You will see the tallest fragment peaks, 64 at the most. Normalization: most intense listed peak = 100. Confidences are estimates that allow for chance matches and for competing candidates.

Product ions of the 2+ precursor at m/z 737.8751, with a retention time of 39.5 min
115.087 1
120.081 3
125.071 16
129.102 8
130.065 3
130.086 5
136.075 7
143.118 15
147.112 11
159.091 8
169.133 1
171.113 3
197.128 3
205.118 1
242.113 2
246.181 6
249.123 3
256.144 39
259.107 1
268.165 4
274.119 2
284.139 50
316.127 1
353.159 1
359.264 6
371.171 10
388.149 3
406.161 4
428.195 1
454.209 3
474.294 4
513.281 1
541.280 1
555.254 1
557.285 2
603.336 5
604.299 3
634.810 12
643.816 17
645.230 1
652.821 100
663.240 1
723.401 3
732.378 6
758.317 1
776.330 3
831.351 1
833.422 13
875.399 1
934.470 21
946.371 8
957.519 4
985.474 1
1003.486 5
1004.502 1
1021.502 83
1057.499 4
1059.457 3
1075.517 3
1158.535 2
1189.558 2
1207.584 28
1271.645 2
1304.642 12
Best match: GLPWSTTEEDIVK
Reliability: very high
Competing matches: none in contention
PTMs: none; Chemical formula: C66H103N15O23; Precursor error: +0.4 ppm; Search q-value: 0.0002; Measured neutral mass: 1473.736 Da; Residues whose order the peaks leave open: G1-L2
Peak assignments: 129.10 = y1-H2O | 130.09 = y1-NH3 | 143.12 = a2 | 147.11 = y1 | 159.09 = W immonium | 171.11 = b2 | 246.18 = y2 | 256.14 = internal PW-CO | 268.17 = b3 | 274.12 = internal WS | 284.14 = internal PW | 353.16 = internal PWS-H2O | 359.26 = y3 | 371.17 = internal PWS | 474.29 = y4 | 513.28 = a5 | 541.28 = b5 | 603.34 = y5 | 604.30 = y10(2+) | 643.82 = y11-H2O(2+) | 652.82 = y11(2+) | 732.38 = y6 | 833.42 = y7 | 934.47 = y8 | 1003.49 = y9-H2O | 1021.50 = y9 | 1189.56 = y10-H2O | 1207.58 = y10 | 1304.64 = y11

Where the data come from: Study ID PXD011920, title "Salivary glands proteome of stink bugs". Sample conditions: material: salivary glands (mature females); extract: soluble protein, trypsin digest. The sample was digested using trypsin. Acquisition was done on Q Exactive Plus.